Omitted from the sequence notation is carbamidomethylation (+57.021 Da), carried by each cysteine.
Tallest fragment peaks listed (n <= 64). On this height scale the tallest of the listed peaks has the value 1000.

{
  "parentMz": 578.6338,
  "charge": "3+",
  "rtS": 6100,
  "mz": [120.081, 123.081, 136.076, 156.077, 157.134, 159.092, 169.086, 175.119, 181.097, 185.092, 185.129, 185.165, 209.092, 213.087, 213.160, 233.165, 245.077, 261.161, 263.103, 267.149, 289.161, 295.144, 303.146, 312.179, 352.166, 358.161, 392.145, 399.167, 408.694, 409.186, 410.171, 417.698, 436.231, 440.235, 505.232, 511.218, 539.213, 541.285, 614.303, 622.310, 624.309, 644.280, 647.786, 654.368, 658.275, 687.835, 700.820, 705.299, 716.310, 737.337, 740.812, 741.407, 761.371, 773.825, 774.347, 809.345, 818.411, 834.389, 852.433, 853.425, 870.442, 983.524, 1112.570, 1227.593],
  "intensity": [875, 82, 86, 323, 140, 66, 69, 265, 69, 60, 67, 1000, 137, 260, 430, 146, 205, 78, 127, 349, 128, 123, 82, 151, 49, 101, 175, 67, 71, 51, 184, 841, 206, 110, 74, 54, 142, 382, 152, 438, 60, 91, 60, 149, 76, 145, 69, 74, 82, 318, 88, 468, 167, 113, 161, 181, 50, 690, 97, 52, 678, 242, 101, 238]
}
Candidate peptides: {"VLFFDEIESITQHR": 0.99}
PTMs: none | Molecular formula: C79H120N20O24 | Calculated monoisotopic mass: 1732.8784 Da | Mass error: +0.7 ppm | Explained intensity: 57% | Backbone bonds with an ion: 12 of 13 | Protein match: AAA family ATPase (GL50803_0016867, A8BUY7) | Location: 602-615 | Observed mass: 1732.880 Da | Order not fixed by the main ion series: V1-L2
Ion assignments:
120.081	immonium F
175.119	y1+
185.165	a2+
213.160	b2+
233.165	internal LF-CO
245.077	internal DE
261.161	internal LF
263.103	internal FD
267.149	internal FF-CO
295.144	internal FF
312.179	y2+
358.161	internal DEI
392.145	internal FDE
410.171	internal FFD
440.235	y3+
505.232	internal FDEI
539.213	internal FFDE
541.285	y4+
614.303	y10++
654.368	y5+
687.835	y11++
741.407	y6+
761.371	y12++
852.433	y7-H2O+
870.442	y7+
983.524	y8+
1112.570	y9+
1227.593	y10+

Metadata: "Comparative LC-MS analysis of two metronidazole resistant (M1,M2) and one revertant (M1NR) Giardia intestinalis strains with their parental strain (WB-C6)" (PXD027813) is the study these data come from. Organism: Giardia lamblia ATCC 50803. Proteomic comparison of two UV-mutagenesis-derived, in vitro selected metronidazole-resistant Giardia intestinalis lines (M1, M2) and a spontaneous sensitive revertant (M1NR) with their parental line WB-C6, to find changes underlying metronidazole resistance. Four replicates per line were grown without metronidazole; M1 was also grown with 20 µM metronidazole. Sample details: material: trophozoite cells; medium: TYI-S-33; strain: WB-C6; genotype: parental, metronidazole sensitive. Digestion enzyme: trypsin. How were the spectra acquired? On Q Exactive Plus, using HCD.